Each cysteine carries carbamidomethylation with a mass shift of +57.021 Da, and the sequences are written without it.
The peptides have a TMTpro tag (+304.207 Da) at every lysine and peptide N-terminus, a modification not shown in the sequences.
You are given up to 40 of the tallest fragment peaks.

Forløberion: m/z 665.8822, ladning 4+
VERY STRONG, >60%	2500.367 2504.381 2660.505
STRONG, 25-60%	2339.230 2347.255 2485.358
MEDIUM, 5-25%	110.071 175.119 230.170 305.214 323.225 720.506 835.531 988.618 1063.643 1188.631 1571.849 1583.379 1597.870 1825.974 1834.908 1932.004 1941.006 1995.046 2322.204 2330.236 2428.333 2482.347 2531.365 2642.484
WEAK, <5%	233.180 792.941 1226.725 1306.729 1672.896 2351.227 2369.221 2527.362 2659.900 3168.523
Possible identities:
1. KNHTHQQDIDDLKR	tentative, 50%
2. KNHTHQQDLDDLKR	tentative, 50%
Neutral mass: 2659.500 Da
Labelled peaks (best match):
precursor 2660.505
y4 835.531
y3 720.506
y6 1063.643
b8 1597.870
y1 175.119
y10 1571.849
b11 1941.006
imm. H 110.071
b10 1825.974
b3 988.618
whole tag 305.214
y11 1672.896
b5 1226.725
y8 1306.729

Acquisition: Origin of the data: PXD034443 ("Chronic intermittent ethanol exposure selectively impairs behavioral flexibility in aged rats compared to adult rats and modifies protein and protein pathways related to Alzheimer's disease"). Material from Rattus norvegicus was analysed. The sample: material: hippocampus; time: aged (70 weeks old at start); tmt mix: ethanol gavage and water gavage rats; fraction: 17. Enzyme: trypsin. The data come from Q Exactive HF.